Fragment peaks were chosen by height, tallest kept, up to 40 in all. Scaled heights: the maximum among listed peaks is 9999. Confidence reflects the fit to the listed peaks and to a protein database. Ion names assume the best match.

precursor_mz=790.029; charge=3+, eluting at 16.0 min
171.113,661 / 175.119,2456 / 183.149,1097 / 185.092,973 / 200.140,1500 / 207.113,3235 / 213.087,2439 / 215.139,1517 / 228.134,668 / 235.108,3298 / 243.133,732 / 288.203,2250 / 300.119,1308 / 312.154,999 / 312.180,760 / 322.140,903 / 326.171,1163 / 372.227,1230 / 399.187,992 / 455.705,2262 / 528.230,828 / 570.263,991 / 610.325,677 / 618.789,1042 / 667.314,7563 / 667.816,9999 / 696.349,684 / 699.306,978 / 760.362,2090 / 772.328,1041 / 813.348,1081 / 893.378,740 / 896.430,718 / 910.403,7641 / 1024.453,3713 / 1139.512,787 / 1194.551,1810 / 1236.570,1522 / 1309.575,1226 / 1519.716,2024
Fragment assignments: 171.113: int(GL), 175.119: y1, 185.092: int(SP), 200.140: int(LN-CO), 207.113: a2, 213.087: int(PD), 228.134: int(LN), 235.108: b2, 300.119: int(SPD), 312.154: int(PDV), 312.180: y2, 322.140: b3, 326.171: int(PID), 399.187: int(SPDV), 455.705: y7++, 528.230: int(PDVSE), 570.263: y4, 610.325: int(PIDGLN), 699.306: y5, 760.362: y13++, 813.348: y6, 893.378: y7-NH3, 910.403: y7, 1024.453: y8, 1194.551: y10, 1309.575: y11, 1519.716: y13
Likeliest peptide: YASPDVSEPIDGLNPNEEEHR, 0.99
PTMs: none
Elemental formula: C100H150N28O39
Matched intensity: 61%
Bond coverage: 12 of 20
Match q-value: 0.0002
Cleavage: one end was not made by the enzyme
Order taken from the database: Y1-A2, P4-E8, P9-I10, G12-L13

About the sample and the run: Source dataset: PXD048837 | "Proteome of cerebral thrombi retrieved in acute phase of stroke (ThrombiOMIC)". The origin of the sample is Homo sapiens. The sample: material: cerebral thrombus; clinical group: acute ischemic stroke with large vessel occlusion; treatment: mechanical thrombectomy; extract: gel portion 130-40 kDa, in-gel tryptic digest. The protease used was trypsin. Fragmentation was carried out by HCD, with Q Exactive as the instrument.